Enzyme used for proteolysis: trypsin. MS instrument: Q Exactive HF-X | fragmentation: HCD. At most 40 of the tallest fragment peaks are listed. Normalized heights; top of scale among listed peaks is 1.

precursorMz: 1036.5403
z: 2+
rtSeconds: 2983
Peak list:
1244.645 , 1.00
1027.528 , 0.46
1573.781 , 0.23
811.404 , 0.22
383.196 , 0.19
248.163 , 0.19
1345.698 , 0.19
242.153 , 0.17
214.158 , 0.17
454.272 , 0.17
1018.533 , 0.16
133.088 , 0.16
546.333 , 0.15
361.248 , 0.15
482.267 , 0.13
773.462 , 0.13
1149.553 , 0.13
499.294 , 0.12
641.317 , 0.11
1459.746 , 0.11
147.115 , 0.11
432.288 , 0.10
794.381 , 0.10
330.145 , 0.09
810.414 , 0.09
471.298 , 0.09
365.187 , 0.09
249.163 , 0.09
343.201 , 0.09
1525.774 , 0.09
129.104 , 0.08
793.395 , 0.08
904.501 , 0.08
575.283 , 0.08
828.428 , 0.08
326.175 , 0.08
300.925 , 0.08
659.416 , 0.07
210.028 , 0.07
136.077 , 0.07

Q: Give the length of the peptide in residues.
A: 19 amino acid residues.

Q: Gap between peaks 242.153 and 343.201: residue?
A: Observed 101.048, residue mass 101.048, matched to threonine (T).

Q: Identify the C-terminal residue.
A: Lysine, i.e. K.

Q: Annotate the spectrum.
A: 147.115 -> y1, 248.163 -> y2, 361.248 -> y3, 432.288 -> y4, 546.333 -> y5, 659.416 -> y6, 773.462 -> y7, 904.501 -> y8, 1018.533 -> y9, 1244.645 -> y11, 1345.698 -> y12, 1459.746 -> y13, 1573.781 -> y14, 242.153 -> b2, 343.201 -> b3, 499.294 -> b5, 828.428 -> b8, 129.104 -> y1-H2O, 326.175 -> b3-NH3, 383.196 -> b4-NH3, 482.267 -> b5-NH3, 810.414 -> b8-H2O, 811.404 -> b8-NH3, 214.158 -> a2, 471.298 -> a5, 1027.528 -> precursor-H2O 2+, 330.145 -> internal NNT

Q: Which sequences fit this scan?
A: QLTGVNNTPENMNLNALTK
Assignment confidence: secure

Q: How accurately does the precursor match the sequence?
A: With a calculated m/z of 1036.5257, the error comes to +14.1 ppm.

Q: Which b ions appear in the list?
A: b2, b3, b5 and b8.